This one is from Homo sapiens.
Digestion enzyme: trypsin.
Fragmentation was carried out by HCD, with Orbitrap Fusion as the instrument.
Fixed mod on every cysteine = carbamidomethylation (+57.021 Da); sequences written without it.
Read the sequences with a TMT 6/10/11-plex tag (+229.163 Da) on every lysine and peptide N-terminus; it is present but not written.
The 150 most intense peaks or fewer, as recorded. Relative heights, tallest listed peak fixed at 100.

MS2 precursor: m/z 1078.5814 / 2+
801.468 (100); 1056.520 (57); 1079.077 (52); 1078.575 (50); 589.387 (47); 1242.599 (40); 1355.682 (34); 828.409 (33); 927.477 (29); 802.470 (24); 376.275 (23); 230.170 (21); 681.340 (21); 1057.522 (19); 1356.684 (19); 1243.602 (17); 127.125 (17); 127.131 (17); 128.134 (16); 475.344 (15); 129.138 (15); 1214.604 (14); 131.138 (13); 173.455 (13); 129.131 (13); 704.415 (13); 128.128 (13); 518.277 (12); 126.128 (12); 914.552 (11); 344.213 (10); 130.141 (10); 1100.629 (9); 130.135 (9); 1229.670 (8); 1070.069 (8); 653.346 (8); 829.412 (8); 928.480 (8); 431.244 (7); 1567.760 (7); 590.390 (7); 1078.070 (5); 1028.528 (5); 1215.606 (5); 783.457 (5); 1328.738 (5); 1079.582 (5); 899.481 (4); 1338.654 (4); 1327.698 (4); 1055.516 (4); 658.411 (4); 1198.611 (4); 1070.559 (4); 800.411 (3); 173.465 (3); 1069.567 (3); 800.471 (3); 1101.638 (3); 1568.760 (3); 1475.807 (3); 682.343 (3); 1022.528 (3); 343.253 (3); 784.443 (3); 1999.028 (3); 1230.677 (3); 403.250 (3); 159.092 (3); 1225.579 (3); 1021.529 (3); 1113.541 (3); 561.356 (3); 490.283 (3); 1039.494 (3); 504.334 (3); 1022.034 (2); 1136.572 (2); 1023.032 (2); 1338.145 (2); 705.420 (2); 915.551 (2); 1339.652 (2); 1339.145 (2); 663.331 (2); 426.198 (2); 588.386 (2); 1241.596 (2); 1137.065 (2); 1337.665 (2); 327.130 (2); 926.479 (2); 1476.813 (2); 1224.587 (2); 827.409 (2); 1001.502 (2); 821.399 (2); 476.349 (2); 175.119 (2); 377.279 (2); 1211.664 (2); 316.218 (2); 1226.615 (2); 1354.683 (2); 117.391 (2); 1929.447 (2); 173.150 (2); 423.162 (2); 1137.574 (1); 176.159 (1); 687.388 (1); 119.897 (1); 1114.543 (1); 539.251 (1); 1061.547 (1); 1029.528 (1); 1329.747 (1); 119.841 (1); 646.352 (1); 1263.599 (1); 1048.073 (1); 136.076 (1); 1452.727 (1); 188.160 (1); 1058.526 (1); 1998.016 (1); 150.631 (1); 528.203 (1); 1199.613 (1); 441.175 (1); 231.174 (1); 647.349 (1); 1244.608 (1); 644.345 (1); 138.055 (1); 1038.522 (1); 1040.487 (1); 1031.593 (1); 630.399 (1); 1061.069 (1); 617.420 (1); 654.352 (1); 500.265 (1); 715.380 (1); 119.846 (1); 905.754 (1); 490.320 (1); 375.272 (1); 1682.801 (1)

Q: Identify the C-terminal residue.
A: K = lysine.

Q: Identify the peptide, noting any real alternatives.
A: NSSYFVEWIPN[Deamidated]NVK, high, 99%

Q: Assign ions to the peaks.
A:
126.128	reporter
127.125	reporter
127.131	reporter
128.128	reporter
128.134	reporter
129.131	reporter
129.138	reporter
130.135	reporter
130.141	reporter
131.138	reporter
136.076	Imm-Y
159.092	Imm-W
230.170	whole tag
231.174	whole tag iso1
316.218	a1
327.130	PN[Deamidated]N internal
344.213	b1
376.275	y1
377.279	y1 iso1
403.250	a2
426.198	PN[Deamidated]NV internal
431.244	b2
475.344	y2
476.349	y2 iso1
490.283	a3
500.265	b3-H2O
518.277	b3
539.251	YFVE internal
589.387	y3
590.390	y3 iso1
653.346	a4
654.352	a4 iso1
663.331	b4-H2O
681.340	b4
682.343	b4 iso1
687.388	y4-NH3
704.415	y4
705.420	y4 iso1
784.443	y5-NH3
800.411	a5
801.468	y5
802.470	y5 iso1
828.409	b5
829.412	b5 iso1
899.481	a6
914.552	y6
915.551	y6 iso1
927.477	b6
928.480	b6 iso1
1028.528	a7
1029.528	a7 iso1
1039.494	b7-NH3
1056.520	b7
1057.522	b7 iso1
1058.526	b7 iso2
1069.567	parent-H2O^2+
1070.069	parent-NH3^2+
1078.575	parent^2+
1079.077	parent^2+ iso1
1079.582	parent^2+ iso2
1100.629	y7
1101.638	y7 iso1
1211.664	y8-H2O
1214.604	a8
1215.606	a8 iso1
1224.587	b8-H2O
1225.579	b8-NH3
1229.670	y8
1230.677	y8 iso1
1242.599	b8
1243.602	b8 iso1
1244.608	b8 iso2
1328.738	y9
1329.747	y9 iso1
1337.665	b9-H2O
1355.682	b9
1356.684	b9 iso1
1452.727	b10
1475.807	y10
1476.813	y10 iso1
1567.760	b11
1568.760	b11 iso1

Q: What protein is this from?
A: Tubulin beta-3 chain (TUBB3, Q13509), residues 337 to 350; the same sequence is also encoded elsewhere (other genes: 6).

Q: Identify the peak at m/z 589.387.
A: m/z 589.387: y3, the last 3 residues (NVK), charge 1+.